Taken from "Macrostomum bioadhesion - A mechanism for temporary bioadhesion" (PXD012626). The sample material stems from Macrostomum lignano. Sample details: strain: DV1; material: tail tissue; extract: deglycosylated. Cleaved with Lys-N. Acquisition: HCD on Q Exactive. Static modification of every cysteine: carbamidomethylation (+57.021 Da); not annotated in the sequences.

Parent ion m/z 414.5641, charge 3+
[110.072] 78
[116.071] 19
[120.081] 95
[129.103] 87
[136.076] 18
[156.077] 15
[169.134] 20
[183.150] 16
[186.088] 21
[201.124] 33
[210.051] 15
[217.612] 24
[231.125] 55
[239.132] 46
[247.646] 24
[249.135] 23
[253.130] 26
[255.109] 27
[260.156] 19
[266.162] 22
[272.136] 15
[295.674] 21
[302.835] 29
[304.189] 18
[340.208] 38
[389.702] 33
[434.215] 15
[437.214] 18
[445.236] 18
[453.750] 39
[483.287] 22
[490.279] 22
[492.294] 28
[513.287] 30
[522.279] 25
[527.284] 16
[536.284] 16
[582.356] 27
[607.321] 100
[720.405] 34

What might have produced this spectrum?
KHGQALDRFVA (0.99)

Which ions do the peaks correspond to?
H immonium at 110.07, F immonium at 120.08, internal GQ at 186.09, b4-NH3^2 at 217.61, b2-NH3 at 249.14, b5-NH3^2 at 253.13, b2 at 266.16, internal DR at 272.14, b4-NH3 at 434.22, b8-NH3^2 at 445.24, b8^2 at 453.75, y4 at 492.29, b5 at 522.28, b9^2 at 527.28, y5 at 607.32, y6 at 720.41

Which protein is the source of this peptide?
WSC domain-containing protein (BOX15_Mlig001771g1, A0A267GHV5), residues 37 to 47.

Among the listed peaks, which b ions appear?
b2, b5, b8 and b9.

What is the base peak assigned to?
Peak at m/z 607.321, assigned y5: the last 5 residues (DRFVA), charge 1+.

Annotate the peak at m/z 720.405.
Peak at m/z 720.405, assigned y6: the last 6 residues (LDRFVA), charge 1+.